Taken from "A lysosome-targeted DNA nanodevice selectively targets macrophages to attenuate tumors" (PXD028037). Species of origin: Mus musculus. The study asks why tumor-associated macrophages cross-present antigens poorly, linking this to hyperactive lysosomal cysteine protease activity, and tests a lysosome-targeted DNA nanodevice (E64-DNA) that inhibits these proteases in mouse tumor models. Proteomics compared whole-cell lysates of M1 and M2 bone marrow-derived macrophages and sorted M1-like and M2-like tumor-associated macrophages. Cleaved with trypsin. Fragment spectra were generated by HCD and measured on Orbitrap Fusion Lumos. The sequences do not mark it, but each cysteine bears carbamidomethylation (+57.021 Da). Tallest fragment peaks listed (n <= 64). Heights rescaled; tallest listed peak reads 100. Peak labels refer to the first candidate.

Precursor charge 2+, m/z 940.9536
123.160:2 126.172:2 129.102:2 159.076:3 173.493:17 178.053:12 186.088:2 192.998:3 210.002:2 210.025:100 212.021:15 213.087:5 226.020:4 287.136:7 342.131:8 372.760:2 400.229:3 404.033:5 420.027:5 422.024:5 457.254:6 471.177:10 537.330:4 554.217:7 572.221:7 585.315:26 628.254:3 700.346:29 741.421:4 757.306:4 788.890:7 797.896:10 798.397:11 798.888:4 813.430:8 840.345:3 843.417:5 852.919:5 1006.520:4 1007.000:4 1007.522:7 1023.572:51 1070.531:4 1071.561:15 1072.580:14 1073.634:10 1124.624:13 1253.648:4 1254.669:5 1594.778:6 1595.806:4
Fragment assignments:
b2 159.08
GAG internal 186.09
b3 287.14
PDE internal 342.13
y4 400.23
y5 457.25
PDEE internal 471.18
PDEET internal 572.22
y7 585.32
b6 628.25
y8 700.35
b7 757.31
y16-H2O^2 788.89
y16^2 797.90
y16^2 iso1 798.40
y9 813.43
b8-H2O 840.35
y17-H2O^2 852.92
y11-NH3 1006.52
y11 1023.57
y12 1124.62
y13 1253.65
y16 1594.78
Suggested sequence: TGQPDEETPLLN[+0.9840]GAGPGAR, 0.99
Chemical formula: C78H125N23O31; Bonds covered: 10 of 18; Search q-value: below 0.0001; Protein's organism: Mus musculus; Order not shown by the fragments: T1-G2, P4-E6, P9-L10, G13-A14, P16-R19